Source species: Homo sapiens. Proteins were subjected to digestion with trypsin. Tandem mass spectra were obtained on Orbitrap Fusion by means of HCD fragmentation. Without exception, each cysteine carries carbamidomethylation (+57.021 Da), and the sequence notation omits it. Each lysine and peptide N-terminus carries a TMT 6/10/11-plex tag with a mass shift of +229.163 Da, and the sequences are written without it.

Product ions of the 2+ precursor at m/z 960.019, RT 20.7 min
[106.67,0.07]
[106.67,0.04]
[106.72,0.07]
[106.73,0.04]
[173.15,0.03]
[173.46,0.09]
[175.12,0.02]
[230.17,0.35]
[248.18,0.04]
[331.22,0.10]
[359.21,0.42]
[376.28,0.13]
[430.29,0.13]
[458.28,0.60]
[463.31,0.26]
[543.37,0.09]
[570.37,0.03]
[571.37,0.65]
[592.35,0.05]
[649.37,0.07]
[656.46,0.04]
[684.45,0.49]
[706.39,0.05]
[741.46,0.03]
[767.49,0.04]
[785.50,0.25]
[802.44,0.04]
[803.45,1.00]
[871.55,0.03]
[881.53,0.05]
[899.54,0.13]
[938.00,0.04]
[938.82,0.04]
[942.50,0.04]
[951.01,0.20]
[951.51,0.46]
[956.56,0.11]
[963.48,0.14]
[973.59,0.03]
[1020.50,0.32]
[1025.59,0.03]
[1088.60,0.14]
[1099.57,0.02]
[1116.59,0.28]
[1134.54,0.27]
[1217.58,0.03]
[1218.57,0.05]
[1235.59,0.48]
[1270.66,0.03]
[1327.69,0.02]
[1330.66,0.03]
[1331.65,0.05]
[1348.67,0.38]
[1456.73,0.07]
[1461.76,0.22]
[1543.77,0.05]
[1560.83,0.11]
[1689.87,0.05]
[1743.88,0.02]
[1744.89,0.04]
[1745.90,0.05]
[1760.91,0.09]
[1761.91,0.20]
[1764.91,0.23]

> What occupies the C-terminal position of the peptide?
K, that is, lysine.

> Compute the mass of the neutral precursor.
Applying (m/z − 1.00728) × 2 yields 1918.023 Da.

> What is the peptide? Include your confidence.
1. EVILTNGCPGGESK (99%)

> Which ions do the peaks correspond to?
230.17 whole tag, 331.22 a1, 359.21 b1, 376.28 y1, 430.29 a2, 458.28 b2, 463.31 y2, 543.37 a3, 571.37 b3, 592.35 y3, 649.37 y4, 656.46 a4, 684.45 b4, 706.39 y5, 767.49 b5-18, 785.50 b5, 803.45 y6, 871.55 a6, 881.53 b6-18, 899.54 b6, 951.01 precursor-18(2+), 951.51 precursor-17(2+), 956.56 b7, 963.48 y7, 1020.50 y8, 1088.60 a8, 1099.57 b8-17, 1116.59 b8, 1134.54 y9, 1217.58 y10-18, 1218.57 y10-17, 1235.59 y10, 1270.66 b10, 1327.69 b11, 1330.66 y11-18, 1331.65 y11-17, 1348.67 y11, 1456.73 b12, 1461.76 y12, 1543.77 b13, 1560.83 y13

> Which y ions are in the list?
y1, y2, y3, y4, y5, y6, y7, y8, y9, y10, y11, y12 and y13.

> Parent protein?
Sperm acrosome membrane-associated protein 1 (SPACA1, Q9HBV2), residues 94 to 107.

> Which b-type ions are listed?
b1, b2, b3, b4, b5, b6, b7, b8, b10, b11, b12 and b13.

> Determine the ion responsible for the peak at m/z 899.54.
m/z: 899.54 | Ion: b6 | Description: the first 6 residues (EVILTN), charge 1+